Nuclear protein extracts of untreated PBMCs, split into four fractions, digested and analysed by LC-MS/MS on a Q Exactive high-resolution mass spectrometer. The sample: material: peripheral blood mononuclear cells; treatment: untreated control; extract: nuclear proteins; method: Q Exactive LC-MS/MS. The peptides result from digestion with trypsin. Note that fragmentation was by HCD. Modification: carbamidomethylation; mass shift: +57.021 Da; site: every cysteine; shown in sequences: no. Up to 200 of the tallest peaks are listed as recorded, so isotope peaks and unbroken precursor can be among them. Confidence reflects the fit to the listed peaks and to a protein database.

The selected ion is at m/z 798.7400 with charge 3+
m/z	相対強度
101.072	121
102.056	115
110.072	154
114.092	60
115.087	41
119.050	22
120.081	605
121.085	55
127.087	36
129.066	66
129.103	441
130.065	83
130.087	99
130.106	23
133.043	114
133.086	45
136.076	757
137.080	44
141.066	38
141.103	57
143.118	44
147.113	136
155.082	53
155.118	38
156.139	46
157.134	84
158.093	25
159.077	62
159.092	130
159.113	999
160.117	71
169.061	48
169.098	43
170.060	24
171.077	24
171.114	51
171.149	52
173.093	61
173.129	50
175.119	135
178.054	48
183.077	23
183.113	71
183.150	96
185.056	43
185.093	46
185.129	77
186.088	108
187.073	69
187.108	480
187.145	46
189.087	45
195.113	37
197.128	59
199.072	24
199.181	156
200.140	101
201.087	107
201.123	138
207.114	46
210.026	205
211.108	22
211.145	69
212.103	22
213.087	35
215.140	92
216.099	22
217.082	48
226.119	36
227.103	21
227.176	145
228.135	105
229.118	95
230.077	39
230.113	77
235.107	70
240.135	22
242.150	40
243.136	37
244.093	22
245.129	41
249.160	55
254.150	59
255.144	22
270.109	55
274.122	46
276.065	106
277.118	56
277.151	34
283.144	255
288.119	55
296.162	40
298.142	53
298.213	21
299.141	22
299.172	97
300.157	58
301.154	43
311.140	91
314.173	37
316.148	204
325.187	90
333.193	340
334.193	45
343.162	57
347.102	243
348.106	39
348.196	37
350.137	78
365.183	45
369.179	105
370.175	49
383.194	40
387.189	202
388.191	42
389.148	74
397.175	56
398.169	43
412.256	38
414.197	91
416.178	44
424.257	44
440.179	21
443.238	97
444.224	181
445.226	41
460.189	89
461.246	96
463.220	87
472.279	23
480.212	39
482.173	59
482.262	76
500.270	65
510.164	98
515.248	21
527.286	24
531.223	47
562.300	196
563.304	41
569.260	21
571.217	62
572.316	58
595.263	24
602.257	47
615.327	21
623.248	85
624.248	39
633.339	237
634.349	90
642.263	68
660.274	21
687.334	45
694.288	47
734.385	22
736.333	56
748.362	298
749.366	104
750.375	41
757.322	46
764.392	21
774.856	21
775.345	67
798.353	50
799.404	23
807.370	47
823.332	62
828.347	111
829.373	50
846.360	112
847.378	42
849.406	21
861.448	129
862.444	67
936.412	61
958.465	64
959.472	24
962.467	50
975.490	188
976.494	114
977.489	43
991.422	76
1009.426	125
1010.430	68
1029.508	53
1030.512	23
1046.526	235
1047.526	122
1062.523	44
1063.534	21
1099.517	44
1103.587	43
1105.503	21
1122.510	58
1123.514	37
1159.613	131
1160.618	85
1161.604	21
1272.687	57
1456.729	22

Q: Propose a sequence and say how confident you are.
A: SVEALCDAYIILANLDATQWK, 99%

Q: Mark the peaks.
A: imm Q (101.072); imm E (102.056); y1-H2O (129.103); y1-NH3 (130.087); y1-H2O iso1 (130.106); imm C(cam) (133.043); imm Y (136.076); imm Y iso1 (137.080); y1 (147.113); int. AT-H2O (155.082); int. AL-CO (157.134); int. AN-CO (158.093); int. DA-CO (159.077); imm W (159.092); a2 (159.113); a2 iso1 (160.117); b2-H2O (169.098); int. AT (173.093); int. EA-H2O (183.077); int. AL (185.129); int. AN (186.088); int. DA (187.073); b2 (187.108); int. II-CO (199.181); int. NL-CO (200.140); int. EA (201.087); int. VE-CO (201.123); int. AY-CO (207.114); int. VE-H2O (211.108); int. TQ-H2O (212.103); int. II (227.176); int. NL (228.135); int. VE (229.118); int. TQ (230.113); int. AY (235.107); int. DAT-H2O (270.109); int. LC (274.122); int. CD (276.065); int. DAT (288.119); int. EAL-H2O (296.162); b3-H2O (298.142); int. ILA (298.213); int. LAN (299.172); int. VEA (300.157); int. EAL (314.173); b3 (316.148); y2 (333.193); y2 iso1 (334.193); int. NLD (343.162); int. CDA (347.102); int. CDA iso1 (348.106); int. DAY (350.137); b4-H2O (369.179); b4 (387.189); b4 iso1 (388.191); int. LCD (389.148); int. ILAN (412.256); int. ANLD (414.197); int. DATQ (416.178); y3-H2O (443.238); y3-NH3 (444.224); y3-NH3 iso1 (445.226); int. ALCD (460.189); y3 (461.246); int. DAYI (463.220); a5 (472.279); b5-H2O (482.262); b5 (500.270); int. CDAY (510.164); y9-NH3 2+ (515.248); y4 (562.300); y4 iso1 (563.304); y5-H2O (615.327); y5 (633.339); y6 (748.362); y6 iso1 (749.366); y6 iso2 (750.375); b7-H2O (757.322); b8-H2O (828.347); b8 (846.360); y7 (861.448); y7 iso1 (862.444); y8-NH3 (958.465); y8-NH3 iso1 (959.472); y8 (975.490); y8 iso1 (976.494); y8 iso2 (977.489); b9-H2O (991.422); b9 (1009.426); b9 iso1 (1010.430); y9-NH3 (1029.508); y9-NH3 iso1 (1030.512); y9 (1046.526); y9 iso1 (1047.526); b10 (1122.510); b10 iso1 (1123.514); y10 (1159.613); y10 iso1 (1160.618); y11 (1272.687)

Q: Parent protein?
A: Serine-protein kinase ATM (ATM, Q13315), residues 2619 to 2639.

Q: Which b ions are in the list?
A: b2, b3, b4, b5, b8, b9 and b10.